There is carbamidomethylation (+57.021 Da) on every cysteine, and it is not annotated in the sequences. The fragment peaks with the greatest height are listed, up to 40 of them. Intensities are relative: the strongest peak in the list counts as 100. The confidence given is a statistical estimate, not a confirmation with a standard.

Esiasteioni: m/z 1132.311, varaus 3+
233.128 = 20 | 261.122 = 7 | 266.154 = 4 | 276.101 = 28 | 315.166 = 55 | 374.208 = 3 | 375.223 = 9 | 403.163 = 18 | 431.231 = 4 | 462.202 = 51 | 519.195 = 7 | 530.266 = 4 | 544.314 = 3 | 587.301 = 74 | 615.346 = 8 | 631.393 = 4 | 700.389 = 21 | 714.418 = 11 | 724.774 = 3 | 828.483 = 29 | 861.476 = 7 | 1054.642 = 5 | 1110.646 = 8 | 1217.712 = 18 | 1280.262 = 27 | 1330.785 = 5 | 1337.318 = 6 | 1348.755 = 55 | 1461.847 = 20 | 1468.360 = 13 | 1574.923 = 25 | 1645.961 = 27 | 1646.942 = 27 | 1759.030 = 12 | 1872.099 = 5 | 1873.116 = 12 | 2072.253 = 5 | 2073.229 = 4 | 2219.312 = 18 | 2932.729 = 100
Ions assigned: 233.128 (internal PY-CO), 261.122 (internal PY), 276.101 (internal QM(ox)), 315.166 (b3), 374.208 (internal PYL), 375.223 (y3), 431.231 (internal PYLG), 462.202 (b4), 544.314 (internal PYLGL), 587.301 (y5), 615.346 (internal PYLGLA), 700.389 (y6), 828.483 (y7), 1054.642 (y9), 1110.646 (parent-CH4SO(3+)), 1217.712 (y10), 1280.262 (y23(2+)), 1348.755 (y11), 1461.847 (y12), 1574.923 (y13), 1645.961 (y14), 1759.030 (y15), 2072.253 (y18), 2219.312 (y19), 2932.729 (y26)
Peptide matches:
1) SVQM(ox)PYLGLAVFSLLLALIMYLLKLPDVEK picked at isotope +1 - 90%
PTMs: oxidation on M4 | Calculated monoisotopic mass: 3392.9107 Da | Matched intensity: 83%

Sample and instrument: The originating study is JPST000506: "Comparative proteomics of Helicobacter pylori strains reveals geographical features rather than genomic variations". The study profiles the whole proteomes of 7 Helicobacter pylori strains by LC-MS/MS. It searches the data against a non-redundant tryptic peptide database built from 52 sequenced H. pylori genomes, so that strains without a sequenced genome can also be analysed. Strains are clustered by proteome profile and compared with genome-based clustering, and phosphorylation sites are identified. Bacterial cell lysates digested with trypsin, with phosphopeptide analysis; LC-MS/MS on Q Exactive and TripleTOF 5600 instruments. The sample: organism: Helicobacter pylori. The peptides result from digestion with trypsin.